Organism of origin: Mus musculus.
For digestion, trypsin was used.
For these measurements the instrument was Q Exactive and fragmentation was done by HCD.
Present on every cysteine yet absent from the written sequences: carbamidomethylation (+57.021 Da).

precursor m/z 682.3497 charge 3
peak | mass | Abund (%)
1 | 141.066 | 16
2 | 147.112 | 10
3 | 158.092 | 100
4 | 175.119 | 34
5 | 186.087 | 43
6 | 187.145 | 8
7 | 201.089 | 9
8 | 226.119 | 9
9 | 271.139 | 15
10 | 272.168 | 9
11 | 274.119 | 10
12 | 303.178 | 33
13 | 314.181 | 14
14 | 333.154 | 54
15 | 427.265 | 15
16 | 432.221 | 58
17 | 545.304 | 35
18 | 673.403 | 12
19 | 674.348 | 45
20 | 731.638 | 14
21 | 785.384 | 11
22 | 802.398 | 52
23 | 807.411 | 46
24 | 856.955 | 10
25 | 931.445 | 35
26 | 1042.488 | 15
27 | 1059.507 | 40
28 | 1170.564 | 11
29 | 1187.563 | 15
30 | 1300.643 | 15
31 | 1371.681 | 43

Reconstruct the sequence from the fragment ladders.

The precursor has m/z 682.3497 and charge 3+, which gives a neutral mass of 2044.027 Da.

Stepping through the y ions from the C-terminus, beginning from water plus a proton (19.018):
y1 175.119: +156.101 = R
y2 303.178: +128.059 = Q
y4 545.304: +242.126 = tentatively E + L/I, or K + N, order unknown
y5 674.348: +129.044 = E
y6 802.398: +128.050 = Q
y7 931.445: +129.047 = E
y8 1059.507: +128.062 = Q
y9 1187.563: +128.056 = Q
y10 1300.643: +113.080 = L/I
Taking the last y ion from MH+ leaves 744.39 = an unassigned stretch

In the b series, reading runs from the N-terminus and begins at a proton (1.007):
b2 186.087: +185.080 = tentatively A + N, or G + Q, order unknown
b3 333.154: +147.067 = F
b4 432.221: +99.067 = V
b 1371.681: +939.460 = an unassigned stretch

From b 432.221, y 1300.643 and the neutral mass: 313.18 = an unassigned stretch

Combined: <gap 185.080>FV<gap 313.18>LQQEQE<gap 242.126>QR. These steps give only the mass of each gap. I and L are not distinguished.

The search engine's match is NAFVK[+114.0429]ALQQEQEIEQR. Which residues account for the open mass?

Gap 185.080 -> NA (185.080)
Gap 313.18 -> K[+114.0429]A (313.175)
Gap 242.126 -> IE (242.127)
The whole peptide comes to 2044.034 Da, against 2044.027 measured.

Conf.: secure, 99%
Ion assignments:
- 158.092: a2
- 175.119: y1
- 186.087: b2
- 303.178: y2
- 314.181: int(K[+114.0429]A)
- 333.154: b3
- 427.265: int(K[+114.0429]AL)
- 432.221: b4
- 545.304: y4
- 674.348: y5
- 785.384: y6-NH3
- 802.398: y6
- 807.411: b13++
- 856.955: y13++
- 931.445: y7
- 1042.488: y8-NH3
- 1059.507: y8
- 1187.563: y9
- 1300.643: y10
- 1371.681: b11